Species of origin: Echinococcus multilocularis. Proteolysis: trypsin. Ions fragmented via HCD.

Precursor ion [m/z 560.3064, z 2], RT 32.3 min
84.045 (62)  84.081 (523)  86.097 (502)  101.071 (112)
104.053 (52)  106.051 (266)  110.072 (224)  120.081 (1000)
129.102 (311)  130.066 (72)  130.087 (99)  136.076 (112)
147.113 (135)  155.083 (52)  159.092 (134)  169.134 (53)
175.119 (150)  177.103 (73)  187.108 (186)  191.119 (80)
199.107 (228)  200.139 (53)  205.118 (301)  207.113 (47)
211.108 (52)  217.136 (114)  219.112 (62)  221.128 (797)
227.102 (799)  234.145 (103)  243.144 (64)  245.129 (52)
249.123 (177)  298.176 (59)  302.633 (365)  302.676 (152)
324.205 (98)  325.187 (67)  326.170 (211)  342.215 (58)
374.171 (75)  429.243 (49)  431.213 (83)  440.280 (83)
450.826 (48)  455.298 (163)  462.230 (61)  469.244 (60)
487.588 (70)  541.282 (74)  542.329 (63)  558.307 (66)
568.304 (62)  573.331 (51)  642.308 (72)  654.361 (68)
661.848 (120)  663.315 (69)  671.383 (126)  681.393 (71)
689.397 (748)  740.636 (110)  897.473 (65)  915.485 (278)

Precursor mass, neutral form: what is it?
1118.598 Da; that is (m/z − 1.00728) times 2.

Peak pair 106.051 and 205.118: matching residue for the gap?
Subtraction gives 99.067, which matches the residue mass of valine (V) (99.068).

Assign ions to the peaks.
106.051 [y1 +S]; 205.118 [y2 +V]; 431.213 [y4 +PE]; 243.144 [b2 +KN]; 342.215 [b3 +V]; 455.298 [b4 +L]; 542.329 [b5 +S]; 689.397 [b6 +F]; 915.485 [b8 +PE]; 187.108 [y2-H2O]; 324.205 [b3-H2O]; 325.187 [b3-NH3]; 671.383 [b6-H2O]; 897.473 [b8-H2O]; 326.170 [PEV internal]; 374.171 [FPE internal]; 84.045 [E-H2O immonium]; 84.081 [K-NH3 immonium]; 86.097 [L/I immonium]; 120.081 [F immonium]

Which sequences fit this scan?
KNVLSFPEVS, probability 99%

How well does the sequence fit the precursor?
By calculation the m/z is 560.3059, which means an error of +1.0 ppm.

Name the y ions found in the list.
y1, y2 and y4.

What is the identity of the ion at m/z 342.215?
m/z 342.215, ion b3, the first 3 residues (KNV), charge 1+.